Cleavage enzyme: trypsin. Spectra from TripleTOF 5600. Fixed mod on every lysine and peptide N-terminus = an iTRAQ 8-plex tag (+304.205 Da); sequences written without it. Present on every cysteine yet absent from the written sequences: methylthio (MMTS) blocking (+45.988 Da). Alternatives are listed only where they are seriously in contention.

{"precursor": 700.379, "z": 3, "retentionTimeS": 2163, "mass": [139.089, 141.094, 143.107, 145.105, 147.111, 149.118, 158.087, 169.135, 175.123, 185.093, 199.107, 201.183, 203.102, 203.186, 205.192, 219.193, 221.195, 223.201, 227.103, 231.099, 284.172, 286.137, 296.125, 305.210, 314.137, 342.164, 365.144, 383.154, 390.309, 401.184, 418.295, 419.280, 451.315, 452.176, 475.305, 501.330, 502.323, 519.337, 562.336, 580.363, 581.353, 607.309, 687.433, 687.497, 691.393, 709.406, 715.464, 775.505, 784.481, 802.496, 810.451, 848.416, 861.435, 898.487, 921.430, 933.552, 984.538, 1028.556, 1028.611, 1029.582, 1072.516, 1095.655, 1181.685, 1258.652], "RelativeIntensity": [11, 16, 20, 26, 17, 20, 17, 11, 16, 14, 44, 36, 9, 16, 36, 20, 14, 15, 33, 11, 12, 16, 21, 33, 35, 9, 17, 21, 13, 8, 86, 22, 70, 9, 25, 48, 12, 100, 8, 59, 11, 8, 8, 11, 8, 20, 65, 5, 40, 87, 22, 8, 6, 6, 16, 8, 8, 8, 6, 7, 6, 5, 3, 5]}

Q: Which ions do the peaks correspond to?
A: 451.315: y1 +K, 580.363: y2 +E, 709.406: y3 +E, 810.451: y4 +T, 418.295: b1 +L, 519.337: b2 +T, 715.464: b4 +PV, 802.496: b5 +S, 1028.611: b7 +PE, 691.393: y3-H2O, 501.330: b2-H2O, 784.481: b5-H2O, 390.309: a1, 185.093: int(SP), 199.107: int(TP), 203.102: int(TE-CO), 227.103: int(PE), 231.099: int(TE), 305.210: whole tag

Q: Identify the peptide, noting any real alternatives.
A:
* LTPVSPESSSTEEK (99%)

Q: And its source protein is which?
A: Sequestosome-1 (SQSTM1, Q13501), residues 268 to 281.

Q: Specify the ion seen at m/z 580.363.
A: mz=580.363; ion=y2; description=the last 2 residues (EK), charge 1+

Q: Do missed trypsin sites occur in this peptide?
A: No, none.

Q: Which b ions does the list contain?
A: b1, b2, b4, b5 and b7.